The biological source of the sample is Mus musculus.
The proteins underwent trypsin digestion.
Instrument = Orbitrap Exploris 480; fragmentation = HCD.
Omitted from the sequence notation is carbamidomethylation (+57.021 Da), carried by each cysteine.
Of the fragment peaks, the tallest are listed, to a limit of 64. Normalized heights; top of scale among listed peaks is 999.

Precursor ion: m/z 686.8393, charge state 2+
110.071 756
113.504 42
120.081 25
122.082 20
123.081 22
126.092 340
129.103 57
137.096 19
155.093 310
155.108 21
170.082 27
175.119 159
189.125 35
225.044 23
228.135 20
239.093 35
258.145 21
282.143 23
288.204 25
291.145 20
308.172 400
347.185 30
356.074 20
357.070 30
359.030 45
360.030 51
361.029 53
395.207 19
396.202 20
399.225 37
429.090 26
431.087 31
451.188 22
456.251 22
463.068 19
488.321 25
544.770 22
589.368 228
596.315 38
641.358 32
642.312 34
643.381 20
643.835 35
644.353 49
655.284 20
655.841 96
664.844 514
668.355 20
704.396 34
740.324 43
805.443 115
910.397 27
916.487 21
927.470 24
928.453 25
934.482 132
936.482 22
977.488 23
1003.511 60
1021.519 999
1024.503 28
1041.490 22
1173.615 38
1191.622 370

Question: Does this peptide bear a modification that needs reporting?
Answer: Yes. On the peptide: malonylation on K2.

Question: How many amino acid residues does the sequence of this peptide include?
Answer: Number of residues: 11.

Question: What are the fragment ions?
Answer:
* 175.119 = y1 +R
* 288.204 = y2 +I
* 488.321 = y4 +SL
* 589.368 = y5 +T
* 704.396 = y6 +D
* 805.443 = y7 +T
* 934.482 = y8 +E
* 1021.519 = y9 +S
* 1003.511 = y9-H2O
* 110.071 = Imm-H

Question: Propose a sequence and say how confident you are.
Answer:
1) HK[Malonyl]SETDTSLIR - 0.99

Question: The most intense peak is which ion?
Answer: The ion y9 accounts for m/z 1021.519: the last 9 residues (SETDTSLIR), charge 1+.

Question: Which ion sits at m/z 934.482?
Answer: Peak m/z 934.482 -> y8: the last 8 residues (ETDTSLIR), charge 1+.

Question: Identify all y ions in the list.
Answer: y1, y2, y4, y5, y6, y7, y8 and y9.

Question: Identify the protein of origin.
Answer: T-complex protein 1 subunit zeta (Cct6a, P80317), residues 198 to 208.